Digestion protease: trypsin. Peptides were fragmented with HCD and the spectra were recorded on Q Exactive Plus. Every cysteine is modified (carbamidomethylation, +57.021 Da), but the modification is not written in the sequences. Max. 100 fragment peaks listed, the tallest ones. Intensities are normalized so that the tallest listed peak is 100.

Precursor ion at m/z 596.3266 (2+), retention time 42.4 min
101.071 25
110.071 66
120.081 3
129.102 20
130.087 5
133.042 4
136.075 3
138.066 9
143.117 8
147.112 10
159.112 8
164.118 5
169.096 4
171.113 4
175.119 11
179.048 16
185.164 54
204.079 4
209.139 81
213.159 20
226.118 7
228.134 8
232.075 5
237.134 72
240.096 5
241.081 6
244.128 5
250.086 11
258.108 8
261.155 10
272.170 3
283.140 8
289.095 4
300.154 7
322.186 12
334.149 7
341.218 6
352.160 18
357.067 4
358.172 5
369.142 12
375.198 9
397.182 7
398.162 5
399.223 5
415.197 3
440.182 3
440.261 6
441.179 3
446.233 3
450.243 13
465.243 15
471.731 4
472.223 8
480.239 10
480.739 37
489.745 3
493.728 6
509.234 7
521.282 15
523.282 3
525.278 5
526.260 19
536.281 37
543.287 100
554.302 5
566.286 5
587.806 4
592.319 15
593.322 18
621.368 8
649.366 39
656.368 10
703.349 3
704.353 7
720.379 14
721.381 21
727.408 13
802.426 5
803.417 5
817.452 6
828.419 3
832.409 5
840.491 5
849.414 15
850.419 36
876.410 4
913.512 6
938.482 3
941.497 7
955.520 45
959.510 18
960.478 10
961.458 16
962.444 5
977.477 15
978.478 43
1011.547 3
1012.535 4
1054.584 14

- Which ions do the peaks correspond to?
  110.071 is Imm-H, 129.102 is y1-H2O+, 130.087 is y1-NH3+, 147.112 is y1+, 169.096 is internal PA, 209.139 is a2+, 237.134 is b2+, 244.128 is y2-NH3+, 261.155 is y2+, 283.140 is internal PAN, 300.154 is internal DIA, 334.149 is b3-H2O+, 352.160 is b3+, 358.172 is y3-NH3+, 375.198 is y3+, 397.182 is internal PANN, 399.223 is internal VDIA, 446.233 is y4+, 465.243 is b4+, 526.260 is y5-NH3+, 536.281 is b5+, 543.287 is y5+, 621.368 is a6+, 649.366 is b6+, 656.368 is y6+, 727.408 is y7+, 817.452 is b8+, 840.491 is y8+, 938.482 is y9-NH3+, 955.520 is y9+, 1054.584 is y10+

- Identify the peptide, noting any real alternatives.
  HVDIAIPANNK
Estimated confidence: 0.99

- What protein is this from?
  Small ribosomal subunit protein uS2 (AXG93_4751s1100, A0A176VH07), residues 151 to 161.

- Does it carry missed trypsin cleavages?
  Zero missed sites.